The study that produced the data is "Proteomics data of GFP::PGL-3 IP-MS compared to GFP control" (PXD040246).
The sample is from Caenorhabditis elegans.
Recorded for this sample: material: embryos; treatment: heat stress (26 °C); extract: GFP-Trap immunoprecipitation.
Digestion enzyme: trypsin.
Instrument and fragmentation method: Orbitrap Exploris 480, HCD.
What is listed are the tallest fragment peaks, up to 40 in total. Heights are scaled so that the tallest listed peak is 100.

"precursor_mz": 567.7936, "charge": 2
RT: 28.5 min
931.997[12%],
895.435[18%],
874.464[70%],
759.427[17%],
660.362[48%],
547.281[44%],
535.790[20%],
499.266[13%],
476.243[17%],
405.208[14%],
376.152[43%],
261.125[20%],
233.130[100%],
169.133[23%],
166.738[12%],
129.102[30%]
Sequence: M[+15.9949]IDVLAANSGK [99%]
Formula: C47H83N13O17S | Calculated monoisotopic mass: 1133.5751 Da | Matched intensity: 84% | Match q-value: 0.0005 | Protein match: RNA helicase (ddx-46, Q965K2) | Location: 438-448 | Organism: Caenorhabditis elegans | Neutral mass: 1133.573 Da
Fragment ions:
931.997[12%] <?>,
895.435[18%] <?>,
874.464[70%] <y(9)>,
759.427[17%] <y(8)>,
660.362[48%] <y(7)>,
547.281[44%] <y(6)>,
535.790[20%] <prec-CH4SO²⁺>,
499.266[13%] <?>,
476.243[17%] <y(5)>,
405.208[14%] <y(4)>,
376.152[43%] <b(3)>,
261.125[20%] <b(2)>,
233.130[100%] <a(2)>,
169.133[23%] <?>,
166.738[12%] <?>,
129.102[30%] <y(1)-H2O>